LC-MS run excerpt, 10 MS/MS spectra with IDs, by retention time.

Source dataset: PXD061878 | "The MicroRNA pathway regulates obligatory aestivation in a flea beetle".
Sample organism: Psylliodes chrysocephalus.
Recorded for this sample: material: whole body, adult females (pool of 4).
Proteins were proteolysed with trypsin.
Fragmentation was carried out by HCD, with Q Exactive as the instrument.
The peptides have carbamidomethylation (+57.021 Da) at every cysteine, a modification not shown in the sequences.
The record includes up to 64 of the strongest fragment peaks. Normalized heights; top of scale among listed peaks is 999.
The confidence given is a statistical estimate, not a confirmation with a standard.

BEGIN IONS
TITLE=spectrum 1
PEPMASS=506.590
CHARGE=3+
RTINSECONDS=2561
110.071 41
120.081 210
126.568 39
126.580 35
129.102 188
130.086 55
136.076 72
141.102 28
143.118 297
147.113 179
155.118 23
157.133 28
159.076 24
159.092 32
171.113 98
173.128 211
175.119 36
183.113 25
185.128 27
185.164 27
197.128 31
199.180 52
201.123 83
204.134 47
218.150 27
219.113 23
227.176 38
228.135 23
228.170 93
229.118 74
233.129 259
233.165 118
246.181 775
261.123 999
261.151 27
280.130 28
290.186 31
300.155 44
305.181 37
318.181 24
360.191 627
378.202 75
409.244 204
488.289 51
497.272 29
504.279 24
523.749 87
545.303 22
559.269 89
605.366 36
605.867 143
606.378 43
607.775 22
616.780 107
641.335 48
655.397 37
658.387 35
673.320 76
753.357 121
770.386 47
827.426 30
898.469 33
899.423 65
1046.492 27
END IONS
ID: GLLDAFEEHQATGK picked at isotope +2 (prob. 99%)
Modified residues: none
Explained intensity: 29%
From protein: Citramalyl-CoA lyase, mitochondrial (PSYICH_LOCUS10455, A0A9P0D300)
Location: 282-295
Peak identities: 143.118 [a2], 120.081 [immonium F], 129.102 [y1-H2O], 147.113 [y1], 753.357 [y7-NH3], 616.780 [y11++], 171.113 [b2], 559.269 [y10++], 523.749 [y9++], 673.320 [y12++], 899.423 [y8], 130.086 [y1-NH3], 641.335 [y6], 770.386 [y7], 204.134 [y2], 300.155 [int LDA], 110.071 [immonium H], 305.181 [y3], 1046.492 [y9], 504.279 [y5], 607.775 [y11-H2O++]

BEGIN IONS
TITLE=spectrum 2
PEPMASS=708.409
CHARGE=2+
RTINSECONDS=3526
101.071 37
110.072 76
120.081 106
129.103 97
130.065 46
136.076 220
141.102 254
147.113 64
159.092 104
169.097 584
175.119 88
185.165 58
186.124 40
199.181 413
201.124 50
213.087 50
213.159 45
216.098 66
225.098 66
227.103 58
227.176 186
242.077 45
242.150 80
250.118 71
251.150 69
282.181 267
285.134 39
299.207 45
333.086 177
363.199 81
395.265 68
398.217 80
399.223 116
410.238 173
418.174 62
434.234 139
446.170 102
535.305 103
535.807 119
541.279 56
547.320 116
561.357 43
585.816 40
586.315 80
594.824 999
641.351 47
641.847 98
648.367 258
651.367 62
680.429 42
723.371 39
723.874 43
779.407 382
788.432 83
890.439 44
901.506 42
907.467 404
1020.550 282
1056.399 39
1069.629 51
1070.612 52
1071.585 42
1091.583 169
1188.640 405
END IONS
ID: ILPALQMTLATSR picked at isotope +1 (prob. 99%)
Modified residues: none
Explained intensity: 67%
From protein: TOG domain-containing protein (PSYICH_LOCUS787, A0A9P0G645)
Location: 1652-1664
Peak identities: 594.824 [y11++], 169.097 [int PA], 199.181 [a2], 1188.640 [y11], 907.467 [y8], 779.407 [y7], 1020.550 [y9], 282.181 [int LPA], 648.367 [y6], 141.102 [int PA-CO], 227.176 [b2], 410.238 [int PALQ], 1091.583 [y10], 434.234 [y4], 547.320 [y5], 175.119 [y1], 363.199 [y3], 242.150 [int LQ], 586.315 [y11-NH3++], 395.265 [b4], 651.367 [y12++], 541.279 [int PALQM], 890.439 [y8-NH3], 585.816 [y11-H2O++], 101.071 [immonium Q]

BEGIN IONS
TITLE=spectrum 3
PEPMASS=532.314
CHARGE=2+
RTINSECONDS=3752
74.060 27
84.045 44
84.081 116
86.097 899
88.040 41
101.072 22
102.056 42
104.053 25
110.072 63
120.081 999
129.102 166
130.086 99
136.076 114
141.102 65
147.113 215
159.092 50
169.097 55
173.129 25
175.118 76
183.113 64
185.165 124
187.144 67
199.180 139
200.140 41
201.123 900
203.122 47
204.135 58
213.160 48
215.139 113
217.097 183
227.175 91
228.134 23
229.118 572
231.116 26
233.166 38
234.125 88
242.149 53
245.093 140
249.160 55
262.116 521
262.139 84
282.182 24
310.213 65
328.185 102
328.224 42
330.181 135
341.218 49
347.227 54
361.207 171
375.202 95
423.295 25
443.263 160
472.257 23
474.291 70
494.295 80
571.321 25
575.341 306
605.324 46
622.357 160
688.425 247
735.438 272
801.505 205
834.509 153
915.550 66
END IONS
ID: FNLLTIVDK picked at isotope +1 (prob. 99%)
Modified residues: none
Explained intensity: 60%
From protein: Uncharacterized protein (PSYICH_LOCUS6562, A0A9P0GDM4)
Location: 185-193
Peak identities: 120.081 [immonium F], 86.097 [immonium L/I], 262.116 [b2], 575.341 [y5], 688.425 [y6], 147.113 [y1], 801.505 [y7], 361.207 [y3], 129.102 [y1-H2O], 245.093 [b2-NH3], 199.180 [int LL-CO], 185.165 [int IV-CO], 84.081 [immonium K-NH3], 215.139 [int LT], 328.185 [int IVD], 130.086 [y1-NH3], 375.202 [b3], 227.175 [int LL], 234.125 [a2], 262.139 [y2], 474.291 [y4], 187.144 [int LT-CO], 915.550 [y8], 310.213 [int LLT-H2O], 341.218 [int NLL], 213.160 [int IV], 328.224 [int LLT], 200.140 [int NL-CO], 88.040 [immonium D], 74.060 [immonium T], 571.321 [b5-H2O], 228.134 [int NL]

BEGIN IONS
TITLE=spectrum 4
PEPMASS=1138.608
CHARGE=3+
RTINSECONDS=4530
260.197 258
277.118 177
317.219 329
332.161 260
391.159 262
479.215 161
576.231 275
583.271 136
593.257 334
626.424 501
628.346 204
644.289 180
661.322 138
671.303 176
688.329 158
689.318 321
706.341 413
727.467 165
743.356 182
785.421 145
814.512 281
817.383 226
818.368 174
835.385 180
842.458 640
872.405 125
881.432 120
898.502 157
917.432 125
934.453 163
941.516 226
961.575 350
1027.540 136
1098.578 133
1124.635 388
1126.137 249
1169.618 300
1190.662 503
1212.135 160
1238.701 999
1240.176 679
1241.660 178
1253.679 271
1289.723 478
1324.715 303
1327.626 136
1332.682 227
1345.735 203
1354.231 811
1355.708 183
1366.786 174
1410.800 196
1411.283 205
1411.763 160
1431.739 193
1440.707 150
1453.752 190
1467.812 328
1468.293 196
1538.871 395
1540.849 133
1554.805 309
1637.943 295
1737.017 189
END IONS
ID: TTFENIEVVENSDVVVVATKPSIVPEALGDIK picked at isotope +1 (prob. 90%)
Modified residues: none
Explained intensity: 61%
From protein: Pyrroline-5-carboxylate reductase (PSYICH_LOCUS8527, A0A9P0GCL4)
Location: 57-88
Peak identities: 1238.701 [y12], 1354.231 [y26++], 1240.176 [y24++], 842.458 [y8], 1190.662 [y23++], 1289.723 [y25++], 706.341 [b6], 1538.871 [y15], 1124.635 [y11-NH3], 593.257 [b5], 1467.812 [y28++], 689.318 [b6-NH3], 1637.943 [y16], 576.231 [b5-NH3], 391.159 [int FEN], 332.161 [b3-H2O], 260.197 [y2], 1126.137 [y22++], 817.383 [b7-H2O], 941.516 [y9], 1345.735 [y26-NH3++], 1410.800 [y27++], 1737.017 [y17], 835.385 [b7], 277.118 [int FE], 1366.786 [y13], 818.368 [b7-NH3], 934.453 [b8], 479.215 [b4], 688.329 [b6-H2O], 583.271 [int PEALGD], 917.432 [b8-NH3]

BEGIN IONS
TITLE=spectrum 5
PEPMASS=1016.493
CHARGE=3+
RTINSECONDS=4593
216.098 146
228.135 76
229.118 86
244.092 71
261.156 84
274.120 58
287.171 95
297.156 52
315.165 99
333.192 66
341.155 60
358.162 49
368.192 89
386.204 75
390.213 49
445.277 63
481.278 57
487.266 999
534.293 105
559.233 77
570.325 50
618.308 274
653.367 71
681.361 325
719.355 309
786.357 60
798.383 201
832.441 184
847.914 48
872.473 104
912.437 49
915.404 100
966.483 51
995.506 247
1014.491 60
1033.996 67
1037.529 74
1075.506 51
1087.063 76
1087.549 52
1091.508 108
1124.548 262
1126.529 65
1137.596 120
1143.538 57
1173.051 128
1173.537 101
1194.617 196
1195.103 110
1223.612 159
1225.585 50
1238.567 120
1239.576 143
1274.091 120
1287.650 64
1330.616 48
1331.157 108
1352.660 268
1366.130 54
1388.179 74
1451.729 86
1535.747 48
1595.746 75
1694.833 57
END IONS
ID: KIEYFPSTASDLNEVEVEYLTMPGWK picked at isotope +1 (prob. 99%)
Modified residues: none
Explained intensity: 63%
From protein: Adenylosuccinate synthetase (PSYICH_LOCUS11060, A0A9P0CX26)
Location: 375-400
Peak identities: 487.266 [y4], 681.361 [b5], 719.355 [y6], 618.308 [y5], 1352.660 [b12], 1124.548 [b10], 995.506 [y8], 798.383 [b14++], 832.441 [y7], 1223.612 [y10], 216.098 [int NE-CO], 1239.576 [b11], 1091.508 [y19++], 534.293 [b4], 1451.729 [y12], 229.118 [int DL], 559.233 [int PSTASD], 228.135 [int LN], 1595.746 [b14], 1037.529 [b9], 653.367 [a5], 244.092 [int NE], 333.192 [y2], 1126.529 [y20-NH3++], 1694.833 [b15], 966.483 [b8], 912.437 [b16++], 390.213 [y3], 358.162 [int EVE], 847.914 [b15++]

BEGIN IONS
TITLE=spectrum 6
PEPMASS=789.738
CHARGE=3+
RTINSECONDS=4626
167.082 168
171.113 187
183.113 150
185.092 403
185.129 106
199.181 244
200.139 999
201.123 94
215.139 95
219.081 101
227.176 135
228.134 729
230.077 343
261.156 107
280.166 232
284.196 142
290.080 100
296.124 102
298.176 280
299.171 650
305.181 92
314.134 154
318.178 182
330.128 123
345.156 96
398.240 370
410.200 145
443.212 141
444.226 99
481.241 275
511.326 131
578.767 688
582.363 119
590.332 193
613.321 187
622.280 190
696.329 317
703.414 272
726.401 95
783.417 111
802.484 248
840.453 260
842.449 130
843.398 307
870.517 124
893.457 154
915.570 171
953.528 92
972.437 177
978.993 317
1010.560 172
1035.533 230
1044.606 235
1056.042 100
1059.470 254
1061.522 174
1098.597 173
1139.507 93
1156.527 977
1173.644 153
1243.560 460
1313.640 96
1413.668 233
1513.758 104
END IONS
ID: NIAVLAEEIGLSPSEFSQYGNK picked at isotope +1 (prob. 99%)
Modified residues: none
Explained intensity: 69%
From protein: C-1-tetrahydrofolate synthase, cytoplasmic (PSYICH_LOCUS15104, A0A9P0GLG2)
Location: 360-381
Peak identities: 200.139 [a2], 1156.527 [y10], 228.134 [b2], 578.767 [y10++], 299.171 [b3], 1243.560 [y11], 185.092 [int SP], 398.240 [b4], 696.329 [y6], 843.398 [y7], 298.176 [int LSP], 481.241 [y4], 840.453 [b8], 1059.470 [y9], 1413.668 [y13], 280.166 [int LSP-H2O], 622.280 [y11++], 171.113 [int AV], 318.178 [y3], 972.437 [y8], 1061.522 [y20-NH3++], 1010.560 [b10], 167.082 [int SP-H2O], 314.134 [int PSE], 183.113 [int LS-H2O], 284.196 [int IAV], 443.212 [int LAEE], 511.326 [b5], 330.128 [int AEE], 582.363 [b6], 261.156 [y2], 185.129 [int IA], 296.124 [int PSE-H2O], 201.123 [int LS], 1139.507 [y10-NH3], 953.528 [b9]

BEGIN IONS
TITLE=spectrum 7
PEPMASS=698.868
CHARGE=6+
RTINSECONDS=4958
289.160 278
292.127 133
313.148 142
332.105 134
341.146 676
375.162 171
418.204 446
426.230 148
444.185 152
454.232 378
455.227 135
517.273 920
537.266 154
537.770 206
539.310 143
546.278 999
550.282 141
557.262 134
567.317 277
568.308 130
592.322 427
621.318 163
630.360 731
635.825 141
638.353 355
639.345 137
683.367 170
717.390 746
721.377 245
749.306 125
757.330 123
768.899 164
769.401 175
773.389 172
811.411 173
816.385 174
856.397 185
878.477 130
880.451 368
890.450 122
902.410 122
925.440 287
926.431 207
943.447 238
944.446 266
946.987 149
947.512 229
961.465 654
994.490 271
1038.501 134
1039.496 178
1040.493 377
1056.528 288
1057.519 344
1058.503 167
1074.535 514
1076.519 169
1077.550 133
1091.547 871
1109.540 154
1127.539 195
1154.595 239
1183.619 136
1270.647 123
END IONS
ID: LVINENYDIITLPENILAPTDDKEAVSIPNYSLVENR picked at isotope +3 (prob. 85%)
Modified residues: none
Explained intensity: 60%
From protein: Troponin I (PSYICH_LOCUS2233, A0A9P0G3I4)
Location: 312-348
Peak identities: 546.278 [y9++], 517.273 [y4], 1091.547 [y9], 717.390 [y6], 630.360 [y5], 341.146 [int PEN], 961.465 [b8], 1074.535 [b9], 418.204 [y3], 454.232 [int LPEN], 880.451 [y7], 638.353 [int PENILA], 1057.519 [b9-NH3], 1056.528 [b9-H2O], 289.160 [y2], 567.317 [int PENIL], 994.490 [y8], 944.446 [b8-NH3], 943.447 [b8-H2O], 537.770 [y9-NH3++], 683.367 [b6], 537.266 [y9-H2O++], 1109.540 [y20++], 1270.647 [b11-H2O]

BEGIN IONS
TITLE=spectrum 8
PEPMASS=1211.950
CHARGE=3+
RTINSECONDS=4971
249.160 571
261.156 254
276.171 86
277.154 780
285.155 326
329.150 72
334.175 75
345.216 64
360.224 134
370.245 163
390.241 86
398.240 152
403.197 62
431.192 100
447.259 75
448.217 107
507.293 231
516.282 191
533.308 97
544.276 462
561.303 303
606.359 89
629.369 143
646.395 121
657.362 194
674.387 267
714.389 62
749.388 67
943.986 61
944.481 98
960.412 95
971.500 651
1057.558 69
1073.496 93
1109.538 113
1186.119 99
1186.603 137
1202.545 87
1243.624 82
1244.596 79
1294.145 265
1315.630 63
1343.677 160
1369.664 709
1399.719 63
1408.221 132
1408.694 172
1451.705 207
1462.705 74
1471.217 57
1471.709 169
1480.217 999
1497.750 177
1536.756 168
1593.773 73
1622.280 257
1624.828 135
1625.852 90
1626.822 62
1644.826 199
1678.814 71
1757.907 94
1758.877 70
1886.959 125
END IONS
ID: LYIGNIGSEVTDEELIEIFKPYGETSEVFVNK picked at isotope +1 (prob. 99%)
Modified residues: none
Explained intensity: 78%
From protein: Uncharacterized protein (PSYICH_LOCUS4319, A0A9P0GB91)
Location: 447-478
Peak identities: 1480.217 [y26++], 277.154 [b2], 1369.664 [y12], 249.160 [a2], 544.276 [b5-NH3], 285.155 [int IGN], 561.303 [b5], 674.387 [b6], 1294.145 [y22++], 1622.280 [y29++], 261.156 [y2], 507.293 [y4], 1451.705 [y25++], 1644.826 [y14], 657.362 [b6-NH3], 1497.750 [y13], 1471.709 [y26-NH3++], 1536.756 [y27++], 1343.677 [y23++], 398.240 [int IGNI], 360.224 [y3], 1408.221 [y24++], 1886.959 [y16], 646.395 [a6], 1109.538 [y10], 448.217 [int YIGN], 1186.119 [y20++], 944.481 [y16++ isotope], 533.308 [a5], 1757.907 [y15], 606.359 [y5], 276.171 [int FK], 390.241 [b3], 1243.624 [y21++], 1244.596 [b12-H2O], 447.259 [b4], 334.175 [int YIG], 1593.773 [y28++], 1678.814 [y30++], 749.388 [y13++], 714.389 [b7-NH3], 1626.822 [y14-H2O], 943.986 [y16++], 1471.217 [y26-H2O++]

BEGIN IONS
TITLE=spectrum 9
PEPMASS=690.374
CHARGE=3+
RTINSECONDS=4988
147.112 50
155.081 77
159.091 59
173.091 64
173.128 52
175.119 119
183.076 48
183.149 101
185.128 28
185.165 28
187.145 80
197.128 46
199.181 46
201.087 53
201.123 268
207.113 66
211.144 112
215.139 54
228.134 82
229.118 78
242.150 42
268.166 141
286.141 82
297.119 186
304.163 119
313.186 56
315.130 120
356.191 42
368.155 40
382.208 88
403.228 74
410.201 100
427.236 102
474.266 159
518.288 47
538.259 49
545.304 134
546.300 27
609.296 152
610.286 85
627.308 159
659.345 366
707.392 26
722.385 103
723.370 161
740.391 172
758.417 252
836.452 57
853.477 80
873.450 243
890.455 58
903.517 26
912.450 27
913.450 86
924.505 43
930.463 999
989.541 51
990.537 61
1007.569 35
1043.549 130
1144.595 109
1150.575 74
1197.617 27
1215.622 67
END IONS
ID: EANLQALIATLGDVNAAVER picked at isotope +1 (prob. 99%)
Modified residues: none
Explained intensity: 80%
From protein: Ubiquilin-like protein (PSYICH_LOCUS4420, A0A9P0GA81)
Location: 542-561
Peak identities: 930.463 [y9], 659.345 [y6], 201.123 [int VE-CO], 758.417 [y7], 873.450 [y8], 297.119 [b3-H2O], 740.391 [b7], 723.370 [b7-NH3], 474.266 [y4], 627.308 [b6], 609.296 [b6-H2O], 545.304 [y5], 1043.549 [y10], 315.130 [b3], 175.119 [y1], 304.163 [y2], 1144.595 [y11], 722.385 [b7-H2O], 410.201 [b4-H2O], 913.450 [y9-NH3], 610.286 [b6-NH3], 286.141 [int LGD], 228.134 [int NL], 187.145 [int TL-CO], 853.477 [b8], 229.118 [int VE], 403.228 [y3], 1215.622 [y12], 173.091 [a2], 836.452 [b8-NH3], 313.186 [int LQA], 215.139 [int TL], 201.087 [b2], 538.259 [b5-H2O], 183.076 [b2-H2O], 197.128 [int TL-H2O], 924.505 [b9], 242.150 [int LQ], 356.191 [int NLQ], 185.128 [int AL], 912.450 [y9-H2O], 1197.617 [y12-H2O]

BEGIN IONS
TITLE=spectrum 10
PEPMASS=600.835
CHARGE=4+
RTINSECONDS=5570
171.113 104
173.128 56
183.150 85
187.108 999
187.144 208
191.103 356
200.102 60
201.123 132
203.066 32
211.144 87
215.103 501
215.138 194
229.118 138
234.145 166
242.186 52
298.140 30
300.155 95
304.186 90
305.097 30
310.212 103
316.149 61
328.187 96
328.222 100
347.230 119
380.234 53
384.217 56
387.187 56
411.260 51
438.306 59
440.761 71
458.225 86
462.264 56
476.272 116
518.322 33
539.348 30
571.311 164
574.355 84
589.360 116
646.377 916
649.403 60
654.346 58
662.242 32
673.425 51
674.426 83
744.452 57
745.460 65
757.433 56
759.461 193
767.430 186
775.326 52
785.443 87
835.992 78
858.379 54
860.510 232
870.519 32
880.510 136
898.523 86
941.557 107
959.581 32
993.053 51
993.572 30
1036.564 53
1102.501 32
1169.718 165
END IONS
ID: DVLSDAQEMLKPLVTIGLEISK picked at isotope +1 (prob. 99%)
Modified residues: none
Explained intensity: 69%
From protein: phosphoglucomutase (alpha-D-glucose-1,6-bisphosphate-dependent) (PSYICH_LOCUS15297, A0A9P0GIZ6)
Location: 528-549
Peak identities: 187.108 [a2], 646.377 [y6], 215.103 [b2], 860.510 [y8], 187.144 [int TI-CO], 215.138 [int TI], 759.461 [y7], 234.145 [y2], 1169.718 [y11], 201.123 [int LS], 347.230 [y3], 589.360 [y5], 476.272 [y4], 171.113 [int IG], 310.212 [int PLV], 328.187 [b3], 300.155 [int GLE], 211.144 [int PL], 183.150 [int PL-CO], 835.992 [y15++], 316.149 [int LSD], 649.403 [y12++], 200.102 [int AQ], 438.306 [int KPLV], 173.128 [int LS-CO], 387.187 [int LSDA], 858.379 [b8], 380.234 [y7++], 1036.564 [y19++], 242.186 [int LK], 411.260 [int PLVT], 993.053 [y18++], 203.066 [int SD], 1102.501 [b10], 959.581 [y9], 298.140 [int LSD-H2O]